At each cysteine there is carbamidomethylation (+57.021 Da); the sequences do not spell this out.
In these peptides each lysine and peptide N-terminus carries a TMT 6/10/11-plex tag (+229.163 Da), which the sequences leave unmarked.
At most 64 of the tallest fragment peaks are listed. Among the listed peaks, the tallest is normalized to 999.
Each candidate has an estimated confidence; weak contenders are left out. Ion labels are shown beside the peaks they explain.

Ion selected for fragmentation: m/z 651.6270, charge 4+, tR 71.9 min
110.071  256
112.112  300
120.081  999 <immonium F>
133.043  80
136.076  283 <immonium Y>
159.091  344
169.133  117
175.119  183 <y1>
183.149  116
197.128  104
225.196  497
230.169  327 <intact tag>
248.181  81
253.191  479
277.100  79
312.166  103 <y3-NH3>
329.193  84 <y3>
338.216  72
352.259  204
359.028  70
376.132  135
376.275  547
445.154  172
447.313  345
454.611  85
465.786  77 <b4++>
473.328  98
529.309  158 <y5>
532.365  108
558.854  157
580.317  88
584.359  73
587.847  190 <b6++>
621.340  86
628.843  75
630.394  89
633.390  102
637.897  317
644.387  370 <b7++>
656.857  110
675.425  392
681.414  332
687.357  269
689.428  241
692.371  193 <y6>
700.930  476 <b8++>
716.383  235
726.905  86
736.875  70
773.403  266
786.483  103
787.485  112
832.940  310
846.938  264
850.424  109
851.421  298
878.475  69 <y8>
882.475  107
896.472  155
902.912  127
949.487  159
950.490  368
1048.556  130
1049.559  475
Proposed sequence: DLDKPFLLPVESVYSIPGR
ID confidence: 0.99
Elemental formula: C116[13C]8H197N25[15N]2O33 | Monoisotopic mass: 2602.4776 Da | Explained intensity: 26% | Cleavages seen: 9 of 18 | Species: Mus musculus | Precursor neutral mass: 2602.479 Da | Order not fixed by the main ion series: D1-K4, P5-F6, P9-E11, S12-V13, S15-I16, P17-G18

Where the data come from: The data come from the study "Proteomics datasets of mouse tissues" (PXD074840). The sample was taken from Mus musculus. Sample conditions: strain: C57BL/6N; sex: male and female mixed in TMT set. Protease for the digest: trypsin. The spectra come from Orbitrap Exploris 240, and fragmentation was by HCD.